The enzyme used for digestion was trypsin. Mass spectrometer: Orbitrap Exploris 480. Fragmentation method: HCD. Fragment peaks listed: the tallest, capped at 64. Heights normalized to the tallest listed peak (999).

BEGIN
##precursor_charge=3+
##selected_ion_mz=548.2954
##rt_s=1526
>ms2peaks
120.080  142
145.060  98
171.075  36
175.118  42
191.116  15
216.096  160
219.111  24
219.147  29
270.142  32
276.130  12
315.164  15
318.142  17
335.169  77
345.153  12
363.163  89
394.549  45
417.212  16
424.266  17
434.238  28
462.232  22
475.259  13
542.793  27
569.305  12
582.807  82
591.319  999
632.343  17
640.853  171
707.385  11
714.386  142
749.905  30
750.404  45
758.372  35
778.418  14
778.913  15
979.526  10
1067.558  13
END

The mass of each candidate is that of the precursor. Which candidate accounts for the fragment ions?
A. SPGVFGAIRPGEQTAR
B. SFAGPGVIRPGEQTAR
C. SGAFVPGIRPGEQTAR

SGAFVPGIRPGEQTAR (C).

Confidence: high
Fragment annotation: y11²⁺ = 591.319; y12²⁺ = 640.853; b3 = 216.096; immonium F = 120.080; y13²⁺ = 714.386; b2 = 145.060; b4 = 363.163; y11-NH3²⁺ = 582.807; a4 = 335.169; y14²⁺ isotope = 750.404; y1 = 175.118; y7 = 758.372; y14²⁺ = 749.905; b9-H2O²⁺ = 434.238; y10²⁺ = 542.793; int AF = 219.111; b5 = 462.232; int PGIR = 424.266; y12-NH3²⁺ = 632.343; y15²⁺ isotope = 778.913; int AF-CO = 191.116; y15²⁺ = 778.418; y4 = 475.259; y10-NH3 = 1067.558; int GAF = 276.130; b4-H2O = 345.153